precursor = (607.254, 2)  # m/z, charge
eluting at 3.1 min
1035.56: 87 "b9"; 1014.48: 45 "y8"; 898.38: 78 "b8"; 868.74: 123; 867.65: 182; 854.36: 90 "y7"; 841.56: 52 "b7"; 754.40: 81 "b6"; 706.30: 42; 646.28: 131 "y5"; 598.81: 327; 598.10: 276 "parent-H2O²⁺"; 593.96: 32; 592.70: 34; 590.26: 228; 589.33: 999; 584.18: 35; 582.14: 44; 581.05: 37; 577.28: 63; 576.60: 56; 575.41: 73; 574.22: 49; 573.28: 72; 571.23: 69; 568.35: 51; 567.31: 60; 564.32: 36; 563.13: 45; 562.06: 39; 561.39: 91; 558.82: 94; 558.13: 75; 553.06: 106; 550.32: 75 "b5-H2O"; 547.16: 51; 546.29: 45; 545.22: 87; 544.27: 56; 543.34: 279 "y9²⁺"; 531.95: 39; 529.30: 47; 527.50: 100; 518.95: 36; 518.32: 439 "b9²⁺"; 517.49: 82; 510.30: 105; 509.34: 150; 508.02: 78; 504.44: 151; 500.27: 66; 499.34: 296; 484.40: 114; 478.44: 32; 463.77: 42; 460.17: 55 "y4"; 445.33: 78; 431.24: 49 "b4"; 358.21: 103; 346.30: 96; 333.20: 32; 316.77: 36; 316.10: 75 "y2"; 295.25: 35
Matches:
1. KAC[Carbamidomethyl]AHWSGHC[Carbamidomethyl] (near certain)
Modified residues: carbamidomethylation on C3 and carbamidomethylation on C10; Calculated monoisotopic mass: 1212.4917 Da; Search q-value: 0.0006; Measured neutral mass: 1212.493 Da; Cleavage: one end was not made by the enzyme; Residues whose order the peaks leave open: none

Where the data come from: The specimen is from Homo sapiens. Recorded for this sample: method: Orbitrap Fusion Lumos, trypsin digest, CID. Protease: trypsin. Fragmentation was done with CID. The fragment scans are low resolution (about ±0.5 m/z).